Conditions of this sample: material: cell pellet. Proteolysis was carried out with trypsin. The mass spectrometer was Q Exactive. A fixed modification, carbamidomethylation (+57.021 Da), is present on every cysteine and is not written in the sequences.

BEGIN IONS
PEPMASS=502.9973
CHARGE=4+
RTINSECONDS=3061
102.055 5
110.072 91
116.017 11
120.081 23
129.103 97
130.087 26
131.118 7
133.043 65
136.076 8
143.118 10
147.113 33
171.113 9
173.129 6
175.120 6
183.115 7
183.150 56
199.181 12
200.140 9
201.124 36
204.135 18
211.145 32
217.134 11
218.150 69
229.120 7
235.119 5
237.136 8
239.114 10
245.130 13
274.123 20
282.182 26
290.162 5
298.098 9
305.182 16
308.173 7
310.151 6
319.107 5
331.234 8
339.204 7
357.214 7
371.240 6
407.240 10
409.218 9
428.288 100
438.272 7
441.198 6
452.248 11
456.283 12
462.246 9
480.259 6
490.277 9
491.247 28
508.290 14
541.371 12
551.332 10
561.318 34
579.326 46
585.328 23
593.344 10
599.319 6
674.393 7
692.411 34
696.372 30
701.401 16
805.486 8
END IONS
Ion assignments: 102.055 = E immonium, 110.072 = H immonium, 120.081 = F immonium, 129.103 = y1-18, 130.087 = y1-17, 133.043 = C(cam) immonium, 147.113 = y1, 201.124 = a2, 204.135 = y2, 229.120 = b2, 305.182 = y3, 319.107 = int(CSA), 339.204 = b3-18, 357.214 = b3, 438.272 = b4-18, 452.248 = y4, 456.283 = b4, 585.328 = b5, 599.319 = y5, 696.372 = y6
Call: DLKVEICSACHPFFTGK [0.75]; else DIKVEICSACHPFFTGK [0.25]
The I/L forms fit the peaks equally well.
Measured neutral mass: 2007.960 Da
Further peaks fit a co-eluting peptide: VAVHTAILCIPIAK/3 at m/z 502.64, with 171.113 = b2, 218.150 = y2, 331.234 = y3, 407.240 = b4, 428.288 = y4, 508.290 = b5, 541.371 = y5, 579.326 = b6, 692.411 = b7, 701.401 = y6